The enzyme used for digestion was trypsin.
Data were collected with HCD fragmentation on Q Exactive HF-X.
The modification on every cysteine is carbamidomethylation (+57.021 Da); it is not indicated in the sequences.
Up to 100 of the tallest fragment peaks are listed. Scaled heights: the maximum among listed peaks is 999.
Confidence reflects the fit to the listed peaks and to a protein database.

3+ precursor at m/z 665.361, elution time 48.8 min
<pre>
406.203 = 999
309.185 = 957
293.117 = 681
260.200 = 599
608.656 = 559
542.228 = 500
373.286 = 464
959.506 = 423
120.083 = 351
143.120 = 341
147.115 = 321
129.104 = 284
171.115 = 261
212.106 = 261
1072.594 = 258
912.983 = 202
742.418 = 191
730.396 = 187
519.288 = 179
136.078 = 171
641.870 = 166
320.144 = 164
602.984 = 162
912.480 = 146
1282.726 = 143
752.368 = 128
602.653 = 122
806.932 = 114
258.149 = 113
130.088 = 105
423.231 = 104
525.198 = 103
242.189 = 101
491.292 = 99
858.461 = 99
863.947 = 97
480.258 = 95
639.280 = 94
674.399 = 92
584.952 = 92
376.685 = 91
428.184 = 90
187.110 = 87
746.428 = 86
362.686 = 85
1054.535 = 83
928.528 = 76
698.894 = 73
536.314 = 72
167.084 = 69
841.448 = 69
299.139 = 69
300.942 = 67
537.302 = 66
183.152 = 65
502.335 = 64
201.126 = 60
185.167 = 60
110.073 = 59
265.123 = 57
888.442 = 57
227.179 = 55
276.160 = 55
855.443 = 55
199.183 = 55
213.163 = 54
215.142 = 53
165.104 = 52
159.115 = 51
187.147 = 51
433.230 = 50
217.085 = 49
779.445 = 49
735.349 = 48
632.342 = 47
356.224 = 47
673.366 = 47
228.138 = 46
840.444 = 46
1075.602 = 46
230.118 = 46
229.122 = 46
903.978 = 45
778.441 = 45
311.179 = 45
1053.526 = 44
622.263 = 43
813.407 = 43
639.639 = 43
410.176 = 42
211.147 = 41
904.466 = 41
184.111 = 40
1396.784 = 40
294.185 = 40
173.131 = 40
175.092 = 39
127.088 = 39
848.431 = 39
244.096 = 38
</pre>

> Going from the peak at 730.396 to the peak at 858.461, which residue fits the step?
The observed gap, 128.065, agrees with the residue mass of glutamine (Q), 128.059.

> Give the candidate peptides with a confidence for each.
VAPNSENPLLTQGHLFEK
Confidence in the match: very high, 99%
Competing matches: none close

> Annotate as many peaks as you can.
110.073 Imm-H | 120.083 Imm-F | 129.104 y1-H2O | 130.088 y1-NH3 | 143.120 a2 | 147.115 y1 | 171.115 b2 | 258.149 y2-H2O | 276.160 y2 | 299.139 PNS internal | 406.203 y3-NH3 | 423.231 y3 | 428.184 PNSE internal | 480.258 y8++ | 519.288 y4-NH3 | 536.314 y4 | 542.228 PNSEN internal | 608.656 y16+++ | 639.280 PNSENP internal | 641.870 y11++ | 673.366 y5 | 698.894 y12++ | 730.396 y6 | 806.932 y14++ | 840.444 y7-H2O | 855.443 y15-NH3++ | 858.461 y7 | 863.947 y15++ | 903.978 y16-NH3++ | 904.466 b9-H2O | 912.480 y16++ | 912.983 y16++ iso1 | 959.506 y8 | 1072.594 y9 | 1282.726 y11 | 1396.784 y12